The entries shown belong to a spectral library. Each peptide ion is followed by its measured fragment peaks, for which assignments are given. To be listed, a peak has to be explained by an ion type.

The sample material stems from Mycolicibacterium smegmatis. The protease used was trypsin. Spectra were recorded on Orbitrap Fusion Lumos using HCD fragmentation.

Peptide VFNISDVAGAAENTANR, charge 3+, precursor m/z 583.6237
143.117  127 "int VA-CO"
155.081  100 "int TA-H2O"
171.112  68 "int VA"
173.091  142 "int TA"
175.118  125 "y1"
200.139  271 "int NI-CO"
201.086  189 "int AE"
219.148  529 "a2"
228.134  148 "int NI"
247.144  235 "b2"
289.161  204 "y2"
302.133  83 "int SDV"
360.198  310 "y3"
361.186  414 "b3"
379.182  84 "y7-H2O(2+)"
430.191  106 "int NISD"
446.274  117 "a4"
461.246  403 "y4"
474.270  102 "b4"
558.262  208 "y5-NH3"
575.288  995 "y5"
676.328  236 "b6"
686.320  221 "y6-H2O"
687.306  261 "y6-NH3"
704.330  906 "y6"
757.359  164 "y7-H2O"
775.368  1000 "y7"
846.409  184 "y8"
885.416  144 "y9-H2O"
886.420  169 "b9-NH3"
903.431  738 "y9"
974.470  340 "y10"
1275.581  75 "y13"
Match confidence: secure, 99%